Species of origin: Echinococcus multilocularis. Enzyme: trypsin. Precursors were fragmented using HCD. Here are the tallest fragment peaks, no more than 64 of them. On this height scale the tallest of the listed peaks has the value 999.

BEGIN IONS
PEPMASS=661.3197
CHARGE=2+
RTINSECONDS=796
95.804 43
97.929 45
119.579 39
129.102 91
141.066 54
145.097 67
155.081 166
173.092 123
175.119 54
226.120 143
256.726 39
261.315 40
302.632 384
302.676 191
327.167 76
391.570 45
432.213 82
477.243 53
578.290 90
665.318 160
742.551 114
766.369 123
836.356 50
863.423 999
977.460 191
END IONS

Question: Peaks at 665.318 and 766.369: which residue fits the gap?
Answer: Gap of 101.051 observed, consistent with residue mass 101.048 for threonine (T).

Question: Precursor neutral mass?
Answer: 1320.625 Da; that is (m/z − 1.00728) times 2.

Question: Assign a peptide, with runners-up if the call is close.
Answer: ATATNPTSTSNTR, probability 0.99

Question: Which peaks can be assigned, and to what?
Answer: 145.097 = a2 | 155.081 = b2-H2O | 173.092 = b2 | 175.119 = y1 | 226.120 = b3-H2O | 327.167 = b4-H2O | 432.213 = y8^2 | 477.243 = y4 | 578.290 = y5 | 665.318 = y6 | 766.369 = y7 | 863.423 = y8 | 977.460 = y9

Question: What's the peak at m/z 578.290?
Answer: Identity of m/z 578.290: y5 - the last 5 residues (TSNTR), charge 1+.

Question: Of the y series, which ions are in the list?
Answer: y1, y4, y5, y6, y7, y8 and y9.

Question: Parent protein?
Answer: Nucleoporin seh1 A (EmuJ_000443000, A0A068XXP2), residues 124 to 136.

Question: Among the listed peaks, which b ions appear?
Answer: b2.